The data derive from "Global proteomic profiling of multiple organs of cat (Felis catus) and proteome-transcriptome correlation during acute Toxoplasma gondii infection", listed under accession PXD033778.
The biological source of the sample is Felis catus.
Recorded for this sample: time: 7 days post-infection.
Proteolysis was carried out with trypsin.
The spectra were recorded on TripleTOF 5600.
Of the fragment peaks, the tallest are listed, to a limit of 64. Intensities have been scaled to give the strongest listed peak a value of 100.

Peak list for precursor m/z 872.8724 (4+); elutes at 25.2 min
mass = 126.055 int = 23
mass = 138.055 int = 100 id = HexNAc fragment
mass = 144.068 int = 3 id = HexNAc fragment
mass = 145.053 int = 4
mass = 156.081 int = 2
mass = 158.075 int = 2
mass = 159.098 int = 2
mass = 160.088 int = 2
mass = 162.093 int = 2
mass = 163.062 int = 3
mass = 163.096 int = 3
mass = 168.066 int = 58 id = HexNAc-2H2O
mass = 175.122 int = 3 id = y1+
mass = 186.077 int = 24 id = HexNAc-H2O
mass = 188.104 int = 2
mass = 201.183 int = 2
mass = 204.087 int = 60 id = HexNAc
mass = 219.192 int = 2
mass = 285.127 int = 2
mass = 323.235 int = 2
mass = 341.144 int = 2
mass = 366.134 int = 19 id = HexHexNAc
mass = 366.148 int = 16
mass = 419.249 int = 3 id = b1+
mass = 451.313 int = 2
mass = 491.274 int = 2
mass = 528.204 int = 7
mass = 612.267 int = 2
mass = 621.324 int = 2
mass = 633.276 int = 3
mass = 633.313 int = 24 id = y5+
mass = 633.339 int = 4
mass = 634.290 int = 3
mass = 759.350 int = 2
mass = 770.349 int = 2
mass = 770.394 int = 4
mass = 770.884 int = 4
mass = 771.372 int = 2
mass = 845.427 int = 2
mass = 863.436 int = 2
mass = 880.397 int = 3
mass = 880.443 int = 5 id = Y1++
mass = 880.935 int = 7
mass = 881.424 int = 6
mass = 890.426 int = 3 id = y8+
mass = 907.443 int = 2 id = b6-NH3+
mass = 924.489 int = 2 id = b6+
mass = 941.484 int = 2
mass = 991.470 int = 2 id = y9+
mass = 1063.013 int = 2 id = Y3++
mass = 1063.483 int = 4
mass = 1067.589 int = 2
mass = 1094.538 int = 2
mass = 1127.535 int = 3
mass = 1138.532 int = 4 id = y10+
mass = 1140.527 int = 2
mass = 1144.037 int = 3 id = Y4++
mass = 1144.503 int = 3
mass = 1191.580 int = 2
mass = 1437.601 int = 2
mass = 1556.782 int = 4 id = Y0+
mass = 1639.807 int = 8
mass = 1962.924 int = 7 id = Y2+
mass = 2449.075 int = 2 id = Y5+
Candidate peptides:
#1 (itraq8)-NFTAADWGQSR with an N-glycan of about 1931 Da, composition not settled, taking the precursor as the M+1 isotope peak (90%)
Observed mass: 3487.460 Da